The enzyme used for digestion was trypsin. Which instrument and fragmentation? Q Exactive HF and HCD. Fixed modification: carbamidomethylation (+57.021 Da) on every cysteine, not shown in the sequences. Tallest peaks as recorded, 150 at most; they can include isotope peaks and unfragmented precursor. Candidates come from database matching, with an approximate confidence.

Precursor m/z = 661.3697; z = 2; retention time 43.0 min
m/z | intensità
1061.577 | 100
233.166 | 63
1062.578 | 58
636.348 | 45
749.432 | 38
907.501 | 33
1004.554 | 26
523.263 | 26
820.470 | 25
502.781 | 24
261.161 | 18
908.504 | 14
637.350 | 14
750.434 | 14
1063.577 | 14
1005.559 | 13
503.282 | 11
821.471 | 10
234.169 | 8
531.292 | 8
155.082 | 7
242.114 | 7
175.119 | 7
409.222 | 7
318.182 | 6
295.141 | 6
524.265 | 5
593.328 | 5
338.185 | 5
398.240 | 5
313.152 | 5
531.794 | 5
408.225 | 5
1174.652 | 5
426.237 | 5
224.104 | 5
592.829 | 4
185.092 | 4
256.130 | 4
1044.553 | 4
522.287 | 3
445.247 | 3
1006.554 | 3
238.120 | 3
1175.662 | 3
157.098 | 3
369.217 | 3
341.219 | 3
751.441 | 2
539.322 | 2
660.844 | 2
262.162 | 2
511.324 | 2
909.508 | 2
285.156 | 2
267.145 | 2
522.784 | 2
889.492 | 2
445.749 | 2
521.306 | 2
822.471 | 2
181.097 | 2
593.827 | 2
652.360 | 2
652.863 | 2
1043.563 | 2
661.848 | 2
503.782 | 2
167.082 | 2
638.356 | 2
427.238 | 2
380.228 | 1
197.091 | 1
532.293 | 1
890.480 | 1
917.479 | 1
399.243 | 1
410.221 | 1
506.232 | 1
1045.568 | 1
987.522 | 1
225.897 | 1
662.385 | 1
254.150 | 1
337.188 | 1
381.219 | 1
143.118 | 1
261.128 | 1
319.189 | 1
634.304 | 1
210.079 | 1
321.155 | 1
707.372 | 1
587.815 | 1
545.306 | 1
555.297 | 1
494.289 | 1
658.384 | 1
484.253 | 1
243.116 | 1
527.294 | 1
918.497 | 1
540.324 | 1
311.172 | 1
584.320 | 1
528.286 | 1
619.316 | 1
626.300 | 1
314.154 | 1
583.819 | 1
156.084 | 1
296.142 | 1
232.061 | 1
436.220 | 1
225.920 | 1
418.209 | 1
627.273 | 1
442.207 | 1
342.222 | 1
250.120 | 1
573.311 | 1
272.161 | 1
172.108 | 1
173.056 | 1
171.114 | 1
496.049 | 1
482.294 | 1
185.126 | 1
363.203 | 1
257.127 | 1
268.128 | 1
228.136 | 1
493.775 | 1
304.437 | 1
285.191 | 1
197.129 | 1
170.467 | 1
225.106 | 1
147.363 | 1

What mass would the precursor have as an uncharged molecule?
1320.725 Da, found by subtracting 1.00728 from the m/z and multiplying the difference by 2.

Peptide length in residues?
Its length is 12 residues.

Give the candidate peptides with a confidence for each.
FLGPSALLNAYR (confidence 99%)

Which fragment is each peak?
143.118 -> LG-CO internal | 155.082 -> GP internal | 156.084 -> GP internal M+1 | 157.098 -> PS-CO internal | 167.082 -> PS-H2O internal | 171.114 -> LG internal | 175.119 -> y_1 | 185.092 -> PS internal | 224.104 -> GPS-H2O internal | 225.106 -> GPS-H2O internal M+1 | 228.136 -> LN internal | 233.166 -> a_2 | 234.169 -> a_2 M+1 | 238.120 -> PSA-H2O internal | 242.114 -> GPS internal | 243.116 -> GPS internal M+1 | 254.150 -> SAL-H2O internal | 256.130 -> PSA internal | 261.161 -> b_2 | 262.162 -> b_2 M+1 | 272.161 -> SAL internal | 313.152 -> GPSA internal | 314.154 -> GPSA internal M+1 | 318.182 -> b_3 | 321.155 -> y_2-NH3 | 338.185 -> y_2 | 341.219 -> LLN internal | 342.222 -> LLN internal M+1 | 369.217 -> PSAL internal | 409.222 -> y_3 | 410.221 -> y_3 M+1 | 445.247 -> y_8-H2O++ | 445.749 -> y_8-H2O++ M+1 | 484.253 -> b_5-H2O | 493.775 -> y_9-H2O++ | 502.781 -> y_9++ | 503.282 -> y_9++ M+1 | 503.782 -> y_9++ M+2 | 506.232 -> y_4-NH3 | 522.287 -> y_10-H2O++ | 523.263 -> y_4 | 524.265 -> y_4 M+1 | 531.292 -> y_10++ | 531.794 -> y_10++ M+1 | 532.293 -> y_10++ M+2 | 555.297 -> b_6-H2O | 619.316 -> y_5-NH3 | 636.348 -> y_5 | 637.350 -> y_5 M+1 | 638.356 -> y_5 M+2 | 652.360 -> p-H2O++ | 652.863 -> p-H2O++ M+1 | 749.432 -> y_6 | 750.434 -> y_6 M+1 | 751.441 -> y_6 M+2 | 820.470 -> y_7 | 821.471 -> y_7 M+1 | 822.471 -> y_7 M+2 | 889.492 -> y_8-H2O | 890.480 -> y_8-NH3 | 907.501 -> y_8 | 908.504 -> y_8 M+1 | 909.508 -> y_8 M+2 | 987.522 -> y_9-NH3 | 1004.554 -> y_9 | 1005.559 -> y_9 M+1 | 1006.554 -> y_9 M+2 | 1043.563 -> y_10-H2O | 1044.553 -> y_10-NH3 | 1061.577 -> y_10 | 1062.578 -> y_10 M+1 | 1063.577 -> y_10 M+2 | 1174.652 -> y_11 | 1175.662 -> y_11 M+1

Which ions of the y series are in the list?
y1, y2, y3, y4, y5, y6, y7, y8, y9, y10 and y11.